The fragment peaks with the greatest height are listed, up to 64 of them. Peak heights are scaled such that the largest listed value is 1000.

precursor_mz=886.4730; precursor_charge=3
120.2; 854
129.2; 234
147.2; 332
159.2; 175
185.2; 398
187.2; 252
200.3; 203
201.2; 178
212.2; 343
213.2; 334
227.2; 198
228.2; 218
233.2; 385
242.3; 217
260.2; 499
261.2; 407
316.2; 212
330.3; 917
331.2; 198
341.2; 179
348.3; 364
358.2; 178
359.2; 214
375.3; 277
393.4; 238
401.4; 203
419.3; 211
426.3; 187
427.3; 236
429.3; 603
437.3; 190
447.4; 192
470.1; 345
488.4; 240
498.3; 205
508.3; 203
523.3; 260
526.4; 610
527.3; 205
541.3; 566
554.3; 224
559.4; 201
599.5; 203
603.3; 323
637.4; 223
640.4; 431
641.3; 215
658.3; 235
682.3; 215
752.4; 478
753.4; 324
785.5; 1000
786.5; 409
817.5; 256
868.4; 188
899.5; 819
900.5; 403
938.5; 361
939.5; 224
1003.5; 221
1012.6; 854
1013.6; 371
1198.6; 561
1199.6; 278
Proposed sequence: LFSVPNPGAAEDFLSVIN(+0.98)PESLVIK - 0.65
Observed mass: 2656.397 Da
Labelled peaks: y1 +K = 147.2, y2 +I = 260.2, y3 +V = 359.2, y5 +SL = 559.4, y7 +PE = 785.5, y7^2 = 393.4, y8 +N(+0.98) = 900.5, y9 +I = 1013.6, b3 +LFS = 348.3, b4 +V = 447.4, b6 +PN = 658.3, b12 = 1198.6, y1-18 = 129.2, y2-18 = 242.3, y3-18 = 341.2, b4-18 = 429.3, b6-18 = 640.4, a2 = 233.2, a4 = 419.3, imm. F = 120.2, b6-18 isotope = 641.3, y7 isotope = 786.5, b12 isotope = 1199.6

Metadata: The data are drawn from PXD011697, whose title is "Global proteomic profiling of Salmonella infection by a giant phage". This one is from Salmonella phage SPN3US. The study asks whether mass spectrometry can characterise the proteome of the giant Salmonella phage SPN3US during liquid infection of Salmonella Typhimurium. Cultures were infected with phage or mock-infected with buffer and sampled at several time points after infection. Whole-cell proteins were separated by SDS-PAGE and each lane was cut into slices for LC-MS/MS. Cells pelleted, boiled in SDS buffer, separated on 12% SDS-PAGE, each lane cut into six slices, reduced (TCEP), alkylated (iodoacetamide), trypsin digested in gel; HPLC-ESI-MS/MS on Orbitrap Fusion Lumos. Conditions of this sample: material: cells; medium: M9CA medium with glucose. For digestion, trypsin was used. The mass spectrometer used for acquisition was Orbitrap Fusion Lumos. MS2 resolution: low (0.5 m/z tolerance).